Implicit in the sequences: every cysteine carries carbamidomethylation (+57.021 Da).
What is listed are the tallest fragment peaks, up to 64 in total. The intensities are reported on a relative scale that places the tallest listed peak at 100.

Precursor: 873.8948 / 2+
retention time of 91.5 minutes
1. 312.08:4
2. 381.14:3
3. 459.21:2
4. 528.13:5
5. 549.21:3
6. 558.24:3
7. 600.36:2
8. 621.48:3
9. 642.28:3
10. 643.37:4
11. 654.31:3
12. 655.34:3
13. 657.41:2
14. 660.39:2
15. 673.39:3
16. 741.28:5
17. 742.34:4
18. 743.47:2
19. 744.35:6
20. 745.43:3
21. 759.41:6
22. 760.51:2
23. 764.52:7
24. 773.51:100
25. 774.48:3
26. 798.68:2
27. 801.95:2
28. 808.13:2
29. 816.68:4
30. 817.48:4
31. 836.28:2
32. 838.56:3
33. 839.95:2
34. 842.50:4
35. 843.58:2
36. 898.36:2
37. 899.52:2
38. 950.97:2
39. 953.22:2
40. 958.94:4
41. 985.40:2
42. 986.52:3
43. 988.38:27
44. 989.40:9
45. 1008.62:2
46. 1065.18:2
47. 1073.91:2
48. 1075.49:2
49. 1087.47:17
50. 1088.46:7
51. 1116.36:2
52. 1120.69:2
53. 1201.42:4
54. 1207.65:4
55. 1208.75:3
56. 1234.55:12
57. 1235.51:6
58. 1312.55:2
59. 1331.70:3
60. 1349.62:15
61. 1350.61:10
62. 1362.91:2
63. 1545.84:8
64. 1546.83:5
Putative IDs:
* NSPVDFVDESEFFSK 99%
Error: -1.9 ppm
Explained intensity: 71%
Bond coverage: 8 of 14
Source protein: ABC transporter ATP binding protein (mhp021, Q602C9)
Residues: 347-361
Protein's organism: Mesomycoplasma hyopneumoniae
Neutral mass: 1745.775 Da
Stretches of unproven order: N1-S2, P3-V4, D8-E9, F12-K15
Labelled peaks: 528.13 y4; 657.41 y5; 744.35 y6; 988.38 y8; 1087.47 y9; 1234.55 y10; 1349.62 y11; 1545.84 y13; 773.51 y13 2+; 660.39 b6; 759.41 b7; 1331.70 y11-H2O; 642.28 b6-H2O; 643.37 b6-NH3; 741.28 b7-H2O; 985.40 b9-H2O; 986.52 b9-NH3; 1201.42 b11-H2O; 745.43 y6 iso1; 760.51 b7 iso1; 989.40 y8 iso1; 1088.46 y9 iso1; 1235.51 y10 iso1; 1350.61 y11 iso1; 1546.83 y13 iso1

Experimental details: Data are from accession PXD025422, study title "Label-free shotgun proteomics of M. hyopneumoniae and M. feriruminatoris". The study covers Mesomycoplasma hyopneumoniae 232 and Mycoplasma feriruminatoris. Recorded for this sample: strain: 232; material: cells; medium: Hayflick medium without glucose with 0.5% sodium pyruvate; time: 48 h growth. Protein digestion was performed with trypsin. Fragmentation by CID; spectra measured on LTQ Orbitrap Velos. Fragment masses are of low resolution, good to about 0.5 m/z.